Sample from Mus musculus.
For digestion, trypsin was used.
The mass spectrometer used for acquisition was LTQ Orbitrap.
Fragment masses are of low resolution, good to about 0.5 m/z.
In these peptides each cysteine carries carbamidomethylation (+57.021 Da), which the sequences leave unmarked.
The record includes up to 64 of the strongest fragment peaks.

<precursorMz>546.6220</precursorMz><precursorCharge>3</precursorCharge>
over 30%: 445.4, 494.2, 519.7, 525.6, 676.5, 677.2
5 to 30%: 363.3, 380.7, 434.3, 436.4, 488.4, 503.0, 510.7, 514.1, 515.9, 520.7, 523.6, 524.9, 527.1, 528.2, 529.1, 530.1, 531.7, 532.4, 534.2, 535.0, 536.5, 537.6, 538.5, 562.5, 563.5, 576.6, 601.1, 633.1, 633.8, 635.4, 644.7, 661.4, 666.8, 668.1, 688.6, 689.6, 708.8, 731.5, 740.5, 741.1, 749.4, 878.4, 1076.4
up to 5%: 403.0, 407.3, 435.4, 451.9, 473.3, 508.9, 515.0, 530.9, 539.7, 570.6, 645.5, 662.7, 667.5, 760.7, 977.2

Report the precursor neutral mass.
Subtract 1.00728 from the m/z and multiply the result by 3: 1636.844 Da.

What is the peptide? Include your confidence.
1. GTKSLM(+15.99)DEVVKATSR [secure]

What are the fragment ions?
{"y3": 363.3, "y7 2+": 380.7, "y4": 434.3, "y4 M+1": 435.4, "y8-H2O 2+": 436.4, "y8 2+": 445.4, "y13 3+": 494.2, "y9 2+": 503.0, "y5": 562.5, "y5 M+1": 563.5, "y10 2+": 576.6, "y11 2+": 633.1, "y6": 661.4, "y12 2+": 676.5, "y13 2+": 740.5, "b7": 749.4, "y7": 760.7, "b8": 878.4, "b10": 1076.4}

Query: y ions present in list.
y3, y4, y5, y6, y7, y8, y9, y10, y11, y12 and y13.

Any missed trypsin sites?
2 altogether: after K3 and K11.

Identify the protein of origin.
Phosphoglycerate kinase 1 (Pgk1, P09411), residues 351 to 365.